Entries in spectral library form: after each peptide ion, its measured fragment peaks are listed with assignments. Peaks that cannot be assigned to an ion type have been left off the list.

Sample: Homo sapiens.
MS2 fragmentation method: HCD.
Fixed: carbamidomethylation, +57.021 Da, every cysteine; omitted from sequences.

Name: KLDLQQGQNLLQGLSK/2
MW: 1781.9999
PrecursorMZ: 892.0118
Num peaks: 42
101.071 202 imm Q
101.108 67 a(1)
129.102 999 y(1)-H2O
130.087 184 y(1)-NH3
147.113 340 y(1)
186.088 66 internal QG
201.125 153 internal LS
216.135 126 y(2)-H2O
229.119 141 internal LD
234.145 631 y(2)
242.152 108 internal LQ
242.187 151 b(2)
258.145 56 internal GLS
299.173 140 internal LQG
339.203 68 b(3)-H2O
347.230 117 y(3)
357.217 211 b(3)
404.250 628 y(4)
442.306 140 a(4)
470.299 118 b(4)
513.273 63 b(9)^2
514.296 65 y(5)-H2O
515.284 218 y(5)-NH3
532.310 359 y(5)
569.820 114 b(10)^2
598.362 153 b(5)
645.400 223 y(6)
718.900 147 b(13)^2
726.420 112 b(6)
872.522 97 y(8)
883.501 235 p-NH3^2
1025.542 121 b(9)
1057.599 344 y(10)
1138.637 184 b(10)
1168.650 159 y(11)-NH3
1185.660 222 y(11)
1251.695 196 b(11)
1296.705 180 y(12)-NH3
1313.736 124 y(12)
1379.775 64 b(12)
1426.811 68 y(13)
1541.854 118 y(14)
Chance of being right: 99%

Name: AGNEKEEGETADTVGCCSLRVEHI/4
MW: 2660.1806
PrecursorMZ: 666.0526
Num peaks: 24
133.043 201 imm C(cam)
226.082 167 b(3)-NH3
240.135 266 y(4)-H2O^2
243.109 156 b(3)
251.150 269 y(2)-H2O
258.145 293 internal TVG
269.162 999 y(2)
270.109 408 internal GET-H2O
288.120 457 internal GET
372.154 184 b(4)
587.281 192 y(9)^2
615.790 963 y(10)^2
629.290 307 b(6)
653.375 185 y(5)
715.849 312 y(12)^2
758.332 389 b(7)
773.359 323 y(13)^2
815.353 235 b(8)
853.492 247 y(7)
944.398 440 b(9)
1013.523 326 y(8)
1230.573 512 y(10)
1231.576 553 y(10) M+1
1329.648 166 y(11)
Chance of being right: 99%

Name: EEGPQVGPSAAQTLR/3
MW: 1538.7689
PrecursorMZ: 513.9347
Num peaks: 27
127.088 218 internal GP-CO
155.083 290 internal GP
167.083 165 internal PS-H2O
175.121 618 y(1)
185.094 92 internal PS
226.120 487 internal PQ
231.099 90 a(2)
241.084 290 b(2)-H2O
283.141 371 internal GPQ
288.205 101 y(2)
382.211 94 internal GPQV
389.254 486 y(3)
412.185 433 internal EGPQ
422.243 554 y(8)^2
517.313 936 y(4)
523.218 409 b(5)-H2O
541.229 382 b(5)
588.351 999 y(5)
622.286 294 b(6)-H2O
659.389 719 y(6)
697.319 187 b(7)
746.422 912 y(7)
825.462 95 y(8)-H2O
843.473 867 y(8)
882.485 72 y(9)-H2O
900.496 492 y(9)
999.563 69 y(10)
Chance of being right: 99%